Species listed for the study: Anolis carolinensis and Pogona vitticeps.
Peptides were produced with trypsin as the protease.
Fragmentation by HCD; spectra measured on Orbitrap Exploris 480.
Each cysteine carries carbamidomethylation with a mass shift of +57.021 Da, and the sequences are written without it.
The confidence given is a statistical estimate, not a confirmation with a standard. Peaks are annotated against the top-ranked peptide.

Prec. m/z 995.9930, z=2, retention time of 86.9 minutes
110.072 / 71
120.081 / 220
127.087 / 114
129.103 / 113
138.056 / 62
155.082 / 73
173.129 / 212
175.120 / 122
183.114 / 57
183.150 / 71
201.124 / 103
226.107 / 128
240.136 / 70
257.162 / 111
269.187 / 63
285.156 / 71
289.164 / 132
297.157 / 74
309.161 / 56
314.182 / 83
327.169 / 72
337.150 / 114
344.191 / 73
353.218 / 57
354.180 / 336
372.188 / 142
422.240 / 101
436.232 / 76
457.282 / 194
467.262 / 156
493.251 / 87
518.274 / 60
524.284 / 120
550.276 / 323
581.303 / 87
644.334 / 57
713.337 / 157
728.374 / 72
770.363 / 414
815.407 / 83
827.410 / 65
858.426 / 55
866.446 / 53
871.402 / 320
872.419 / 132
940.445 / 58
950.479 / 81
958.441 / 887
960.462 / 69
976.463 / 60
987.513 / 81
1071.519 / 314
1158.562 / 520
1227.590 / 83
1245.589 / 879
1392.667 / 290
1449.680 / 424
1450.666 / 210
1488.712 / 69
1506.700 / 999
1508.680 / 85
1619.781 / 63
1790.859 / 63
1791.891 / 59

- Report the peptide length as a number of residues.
  It has 22 residues.

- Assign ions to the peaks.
  y1 = 175.12 | y3 = 289.16 | y4 = 436.23 | y5 = 493.25 | y6 = 550.28 | y7 = 713.34 | y8 = 770.36 | y9 = 871.40 | y10 = 958.44 | y11 = 1071.52 | y12 = 1158.56 | y13 = 1245.59 | y14 = 1392.67 | y15 = 1449.68 | y16 = 1506.70 | y17 = 1619.78 | y20 = 1790.86 | b2 = 201.12 | b5 = 372.19 | y10-H2O = 940.45 | y13-H2O = 1227.59 | y16-H2O = 1488.71 | y19-H2O²⁺ = 858.43 | b2-H2O = 183.11 | b3-H2O = 240.14 | b4-H2O = 297.16 | b5-H2O = 354.18 | b6-H2O = 467.26 | b7-H2O = 524.28 | b8-H2O = 581.30 | b9-H2O = 728.37 | b10-H2O = 815.41 | a2 = 173.13 | a5 = 344.19 | int(LGGG) = 285.16 | immonium F = 120.08

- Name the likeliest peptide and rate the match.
  SLGGGLGGFSSLSTGYGGFGGR, 0.99

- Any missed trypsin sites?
  Count: 0.

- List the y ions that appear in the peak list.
  y1, y3, y4, y5, y6, y7, y8, y9, y10, y11, y12, y13, y14, y15, y16, y17 and y20.

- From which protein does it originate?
  Keratin, type II cytoskeletal 75-like isoform X1 (LOC110090289, A0A6J0VFU1, Pogona vitticeps), residues 83 to 104.

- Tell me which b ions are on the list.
  b2 and b5.